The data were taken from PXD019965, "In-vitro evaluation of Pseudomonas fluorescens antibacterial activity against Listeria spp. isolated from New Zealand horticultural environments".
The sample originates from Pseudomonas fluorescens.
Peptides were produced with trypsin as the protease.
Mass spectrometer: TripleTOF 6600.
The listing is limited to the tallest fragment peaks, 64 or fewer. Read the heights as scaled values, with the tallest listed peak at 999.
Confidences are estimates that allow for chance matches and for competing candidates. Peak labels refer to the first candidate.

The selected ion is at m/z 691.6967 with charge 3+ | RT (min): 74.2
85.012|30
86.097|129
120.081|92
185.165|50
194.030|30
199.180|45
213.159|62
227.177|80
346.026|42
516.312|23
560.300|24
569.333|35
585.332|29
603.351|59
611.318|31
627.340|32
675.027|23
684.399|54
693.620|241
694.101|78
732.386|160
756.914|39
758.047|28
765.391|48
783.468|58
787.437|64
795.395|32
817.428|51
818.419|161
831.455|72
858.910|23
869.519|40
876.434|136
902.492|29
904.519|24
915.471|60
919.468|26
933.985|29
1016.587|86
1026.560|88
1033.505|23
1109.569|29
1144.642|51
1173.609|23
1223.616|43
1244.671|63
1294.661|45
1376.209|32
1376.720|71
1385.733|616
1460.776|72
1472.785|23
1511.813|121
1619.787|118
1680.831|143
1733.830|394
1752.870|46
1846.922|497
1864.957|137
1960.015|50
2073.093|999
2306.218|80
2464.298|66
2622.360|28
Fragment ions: imm. L/I 86.097; a2 199.180; b2 227.177; y15-NH3^2 858.910; y14 1619.787; y15 1733.830; y16 1846.922; y17 1960.015; precursor 2073.093
Proposed peptide: ILINGEDTTDLDEVTLRR - about even, 60%